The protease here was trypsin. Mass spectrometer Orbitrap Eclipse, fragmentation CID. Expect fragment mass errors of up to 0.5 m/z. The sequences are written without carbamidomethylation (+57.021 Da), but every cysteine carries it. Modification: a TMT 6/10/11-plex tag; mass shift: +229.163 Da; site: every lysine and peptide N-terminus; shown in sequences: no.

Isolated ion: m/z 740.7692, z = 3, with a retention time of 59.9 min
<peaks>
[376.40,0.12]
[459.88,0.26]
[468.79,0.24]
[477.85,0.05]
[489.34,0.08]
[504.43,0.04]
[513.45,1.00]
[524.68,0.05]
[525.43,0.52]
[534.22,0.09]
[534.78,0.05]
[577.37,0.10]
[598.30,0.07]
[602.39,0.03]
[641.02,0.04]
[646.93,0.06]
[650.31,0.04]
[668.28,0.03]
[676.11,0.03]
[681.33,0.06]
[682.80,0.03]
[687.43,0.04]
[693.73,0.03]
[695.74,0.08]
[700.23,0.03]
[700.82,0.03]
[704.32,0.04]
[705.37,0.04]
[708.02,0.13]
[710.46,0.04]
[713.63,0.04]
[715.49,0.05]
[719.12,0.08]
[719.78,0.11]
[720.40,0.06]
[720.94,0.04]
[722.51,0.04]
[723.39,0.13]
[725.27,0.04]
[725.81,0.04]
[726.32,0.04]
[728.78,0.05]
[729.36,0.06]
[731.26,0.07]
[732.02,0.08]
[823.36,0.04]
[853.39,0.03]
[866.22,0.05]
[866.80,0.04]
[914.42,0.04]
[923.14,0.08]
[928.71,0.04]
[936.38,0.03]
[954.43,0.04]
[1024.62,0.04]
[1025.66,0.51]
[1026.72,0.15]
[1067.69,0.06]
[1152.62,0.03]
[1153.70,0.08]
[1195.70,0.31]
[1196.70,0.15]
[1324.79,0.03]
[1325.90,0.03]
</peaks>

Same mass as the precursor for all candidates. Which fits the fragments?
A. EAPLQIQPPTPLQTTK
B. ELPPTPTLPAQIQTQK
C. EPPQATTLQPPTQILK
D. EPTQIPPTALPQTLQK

C, i.e. EPPQATTLQPPTQILK.

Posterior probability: 0.99
Peak labels:
ion	m/z
y1	376.40
y2	489.34
y7 2+	513.45
a3 or b8-H2O 2+	525.43
b8 2+	534.22
y8 2+	577.37
y3	602.39
b10 2+	646.93
b4	681.33
b11 2+	695.74
b6	853.39
y6	928.71
b7	954.43
y7	1025.66
y7 isotope	1026.72
b8	1067.69
y8	1153.70
b9	1195.70
b9 isotope	1196.70